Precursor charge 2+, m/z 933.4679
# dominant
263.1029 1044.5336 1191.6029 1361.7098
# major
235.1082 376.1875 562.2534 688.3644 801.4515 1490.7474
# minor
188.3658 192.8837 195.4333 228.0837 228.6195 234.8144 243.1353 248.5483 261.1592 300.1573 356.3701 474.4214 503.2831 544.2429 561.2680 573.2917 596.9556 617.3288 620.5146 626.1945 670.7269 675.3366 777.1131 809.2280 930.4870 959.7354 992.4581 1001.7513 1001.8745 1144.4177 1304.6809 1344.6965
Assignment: DFLEGLFNEIANNEIK
Reliability: confident, 99%
PTMs: none
Elemental formula: C84H128N20O28
Mass error: +0.3 ppm
Explained intensity: 74%
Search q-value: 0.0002
Protein match: ADP-ribosylation factor guanine nucleotide-exchange factor SEC7 (SEC7, P11075)
Position in protein: 996-1011
Species: Saccharomyces cerevisiae
Measured neutral mass: 1864.921 Da
Residues whose order the peaks leave open: D1-F2, N13-K16
Fragment matches:
235.1082,a2
243.1353,internal LE
261.1592,internal FL
263.1029,b2
300.1573,internal LEG
376.1875,b3
503.2831,y4
544.2429,b5-H2O
562.2534,b5
617.3288,y5
675.3366,b6
688.3644,y6
801.4515,y7
930.4870,y8
1044.5336,y9
1191.6029,y10
1304.6809,y11
1361.7098,y12
1490.7474,y13

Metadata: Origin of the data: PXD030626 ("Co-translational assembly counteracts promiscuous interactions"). The biological material was derived from Saccharomyces cerevisiae. Sample details: material: affinity pull-down eluate. The sample was digested using trypsin. Instrument for these spectra: Orbitrap Fusion Lumos. Multiply charged fragments may be listed at their singly charged m/z, since the data were charge-deconvoluted.